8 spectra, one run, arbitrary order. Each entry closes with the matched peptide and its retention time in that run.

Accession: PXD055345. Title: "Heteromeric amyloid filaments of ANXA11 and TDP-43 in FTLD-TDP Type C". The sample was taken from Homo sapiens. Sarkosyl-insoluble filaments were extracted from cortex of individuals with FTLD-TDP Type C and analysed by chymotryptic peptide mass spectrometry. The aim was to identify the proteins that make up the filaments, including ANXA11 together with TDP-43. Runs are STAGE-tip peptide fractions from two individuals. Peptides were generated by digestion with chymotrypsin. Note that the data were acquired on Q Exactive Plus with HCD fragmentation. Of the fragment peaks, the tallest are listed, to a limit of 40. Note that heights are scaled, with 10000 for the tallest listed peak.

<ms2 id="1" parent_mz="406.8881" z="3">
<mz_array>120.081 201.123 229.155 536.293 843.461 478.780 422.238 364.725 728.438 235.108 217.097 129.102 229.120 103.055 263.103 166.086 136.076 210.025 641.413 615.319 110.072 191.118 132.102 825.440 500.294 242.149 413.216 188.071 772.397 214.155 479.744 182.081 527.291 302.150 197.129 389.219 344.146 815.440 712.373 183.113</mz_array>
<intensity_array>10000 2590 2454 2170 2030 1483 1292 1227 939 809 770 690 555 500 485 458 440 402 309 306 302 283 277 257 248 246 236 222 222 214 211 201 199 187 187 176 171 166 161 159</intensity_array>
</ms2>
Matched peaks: 120.081 (Imm-F), 132.102 (y1+), 201.123 (internal DI-CO), 229.120 (internal DI), 229.155 (y2+), 235.108 (a2+), 263.103 (b2+), 344.146 (internal DID), 364.725 (y7++), 422.238 (y8++), 478.780 (y9++), 527.291 (y10-H2O++), 536.293 (y10++), 641.413 (y6+), 728.438 (y7+), 843.461 (y8+)
Sequence: FDIDSGRKAPL (confidence 0.99)
Retention time: 54.9 min

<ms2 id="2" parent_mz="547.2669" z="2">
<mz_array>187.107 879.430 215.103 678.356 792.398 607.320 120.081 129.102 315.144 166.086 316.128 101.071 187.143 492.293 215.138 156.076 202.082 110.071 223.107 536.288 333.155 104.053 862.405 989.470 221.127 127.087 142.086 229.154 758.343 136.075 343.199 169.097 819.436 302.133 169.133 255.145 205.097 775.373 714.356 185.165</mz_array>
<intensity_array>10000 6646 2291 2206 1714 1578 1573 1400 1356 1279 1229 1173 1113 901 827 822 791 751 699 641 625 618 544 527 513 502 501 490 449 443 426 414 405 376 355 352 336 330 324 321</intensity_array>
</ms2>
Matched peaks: 120.081 (Imm-F), 166.086 (y1+), 187.107 (a2+), 202.082 (internal SN), 205.097 (y2-H2O+), 215.103 (b2+), 223.107 (y2+), 302.133 (b3+), 492.293 (y4+), 607.320 (y5+), 678.356 (y6+), 758.343 (b7+), 775.373 (y7-NH3+), 792.398 (y7+), 862.405 (y8-NH3+), 879.430 (y8+)
Sequence: DVSNADRLGF (confidence 0.99)
Retention time: 64.5 min

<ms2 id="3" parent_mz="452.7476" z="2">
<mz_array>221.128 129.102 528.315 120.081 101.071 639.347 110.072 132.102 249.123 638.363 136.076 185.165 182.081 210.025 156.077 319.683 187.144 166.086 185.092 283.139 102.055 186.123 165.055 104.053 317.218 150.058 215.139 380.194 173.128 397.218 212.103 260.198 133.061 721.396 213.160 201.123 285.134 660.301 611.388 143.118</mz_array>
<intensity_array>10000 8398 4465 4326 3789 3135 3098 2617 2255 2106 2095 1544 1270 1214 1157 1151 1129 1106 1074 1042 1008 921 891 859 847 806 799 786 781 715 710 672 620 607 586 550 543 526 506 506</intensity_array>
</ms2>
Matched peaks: 101.071 (Imm-Q), 120.081 (Imm-F), 132.102 (y1+), 221.128 (a2+), 249.123 (b2+), 260.198 (y2+), 317.218 (y3+), 397.218 (internal PNGK), 528.315 (y5+), 639.347 (y6-NH3+)
Sequence: TFQPNGKL (confidence 0.99)
Retention time: 39.8 min

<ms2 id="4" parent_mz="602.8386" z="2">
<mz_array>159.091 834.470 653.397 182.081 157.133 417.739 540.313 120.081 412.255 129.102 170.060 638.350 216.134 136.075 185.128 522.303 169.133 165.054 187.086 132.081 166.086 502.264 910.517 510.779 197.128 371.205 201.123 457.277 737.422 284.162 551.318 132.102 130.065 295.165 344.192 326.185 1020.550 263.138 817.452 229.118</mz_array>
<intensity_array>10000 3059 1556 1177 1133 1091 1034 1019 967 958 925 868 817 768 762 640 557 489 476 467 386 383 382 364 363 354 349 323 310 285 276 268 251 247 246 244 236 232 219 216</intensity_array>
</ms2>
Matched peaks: 136.075 (Imm-Y), 157.133 (a2+), 159.091 (Imm-W), 169.133 (internal PV-CO), 182.081 (y1+), 185.128 (b2+), 197.128 (internal PV), 216.134 (internal SK), 284.162 (internal PVS), 295.165 (y2+), 344.192 (internal SKQ), 371.205 (b3+), 412.255 (internal PVSK), 417.739 (y7++), 457.277 (internal SKQL), 502.264 (y8-NH3++), 510.779 (y8++), 540.313 (internal PVSKQ), 551.318 (y4+), 638.350 (y5+), 653.397 (internal PVSKQL), 737.422 (y6+), 817.452 (y7-NH3+), 834.470 (y7+), 910.517 (b8+), 1020.550 (y8+)
Sequence: ALWPVSKQLY (confidence 0.99)
Retention time: 90.6 min

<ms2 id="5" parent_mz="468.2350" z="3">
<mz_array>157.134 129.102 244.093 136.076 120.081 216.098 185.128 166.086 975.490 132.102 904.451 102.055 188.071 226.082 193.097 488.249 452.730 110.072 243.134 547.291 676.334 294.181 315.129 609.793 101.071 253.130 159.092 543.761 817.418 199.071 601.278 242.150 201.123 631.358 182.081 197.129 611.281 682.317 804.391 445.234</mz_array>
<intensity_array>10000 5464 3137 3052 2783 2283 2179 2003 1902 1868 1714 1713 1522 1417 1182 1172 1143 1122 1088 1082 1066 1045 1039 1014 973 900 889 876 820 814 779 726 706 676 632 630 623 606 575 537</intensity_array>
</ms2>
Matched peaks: 102.055 (Imm-E), 110.072 (Imm-H), 120.081 (Imm-F), 157.134 (a2+), 166.086 (y1+), 185.128 (b2+), 201.123 (internal SL), 216.098 (internal ASG), 226.082 (internal NE-H2O), 244.093 (internal NE), 294.181 (y2+), 315.129 (internal NEA), 452.730 (y8++), 488.249 (y9++), 543.761 (y10-H2O++), 601.278 (y11-NH3++), 609.793 (y11++), 631.358 (y5+), 817.418 (y7+), 904.451 (y8+), 975.490 (y9+)
Sequence: ALNEASGEHSLKF (confidence 0.99)
Retention time: 50.6 min

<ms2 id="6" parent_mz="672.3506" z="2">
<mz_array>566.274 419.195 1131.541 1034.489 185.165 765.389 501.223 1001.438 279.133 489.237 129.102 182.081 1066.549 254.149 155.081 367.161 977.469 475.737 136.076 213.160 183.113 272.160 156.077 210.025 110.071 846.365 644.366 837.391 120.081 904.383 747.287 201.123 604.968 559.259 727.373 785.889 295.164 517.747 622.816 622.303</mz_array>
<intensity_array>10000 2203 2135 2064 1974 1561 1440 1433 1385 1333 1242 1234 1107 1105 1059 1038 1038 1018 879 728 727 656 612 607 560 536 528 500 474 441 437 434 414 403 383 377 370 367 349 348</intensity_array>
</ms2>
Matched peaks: 136.076 (Imm-Y), 155.081 (internal PG), 182.081 (y1+), 185.165 (a2+), 213.160 (b2+), 295.164 (y2+), 367.161 (internal PGPD), 489.237 (y8++), 517.747 (y9++), 566.274 (y10++), 622.816 (y11++), 765.389 (y6+), 977.469 (y8+), 1034.489 (y9+), 1131.541 (y10+)
Sequence: VLPGPDQRADLY (confidence 0.99)
Retention time: 62.5 min

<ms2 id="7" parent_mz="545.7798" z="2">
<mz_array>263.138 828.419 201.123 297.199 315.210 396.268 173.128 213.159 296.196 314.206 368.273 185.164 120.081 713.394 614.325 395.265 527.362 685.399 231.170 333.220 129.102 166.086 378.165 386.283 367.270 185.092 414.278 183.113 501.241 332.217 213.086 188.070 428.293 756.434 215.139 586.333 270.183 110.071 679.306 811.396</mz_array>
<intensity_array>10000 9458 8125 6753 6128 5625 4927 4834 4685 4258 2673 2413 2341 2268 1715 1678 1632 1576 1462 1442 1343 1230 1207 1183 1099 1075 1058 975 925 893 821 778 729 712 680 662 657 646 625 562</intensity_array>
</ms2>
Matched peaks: 120.081 (Imm-F), 166.086 (y1+), 263.138 (y2+), 296.196 (internal TIV-H2O), 314.206 (internal TIV), 378.165 (y3+), 501.241 (b4+), 586.333 (a5+), 614.325 (b5+), 685.399 (a6+), 713.394 (b6+), 811.396 (b7-NH3+), 828.419 (b7+)
Sequence: RDQTIVDPF (confidence 0.99)
Retention time: 75.8 min

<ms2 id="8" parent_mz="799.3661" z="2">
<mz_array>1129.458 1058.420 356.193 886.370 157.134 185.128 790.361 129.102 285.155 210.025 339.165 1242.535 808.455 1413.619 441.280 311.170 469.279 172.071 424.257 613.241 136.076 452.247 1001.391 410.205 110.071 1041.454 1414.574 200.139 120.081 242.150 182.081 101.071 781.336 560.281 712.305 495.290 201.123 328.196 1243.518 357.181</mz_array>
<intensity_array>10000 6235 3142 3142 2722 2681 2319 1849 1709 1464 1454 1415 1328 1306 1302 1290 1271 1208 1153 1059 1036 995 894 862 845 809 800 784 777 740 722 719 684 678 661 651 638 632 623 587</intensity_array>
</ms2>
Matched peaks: 136.076 (Imm-Y), 157.134 (a2+), 172.071 (internal GN), 182.081 (y1+), 185.128 (b2+), 242.150 (b3+), 285.155 (internal LGN), 328.196 (a4+), 339.165 (b4-NH3+), 356.193 (b4+), 441.280 (a5+), 452.247 (b5-NH3+), 469.279 (b5+), 613.241 (y4+), 712.305 (y5+), 781.336 (y6-H2O+), 790.361 (prec-H2O++), 886.370 (y7+), 1001.391 (y8+), 1058.420 (y9+), 1129.458 (y10+), 1242.535 (y11+), 1413.619 (y13+)
Sequence: ALGNIAGDSSVC[Carbamidomethyl]RDY (confidence 0.99)
Retention time: 59.3 min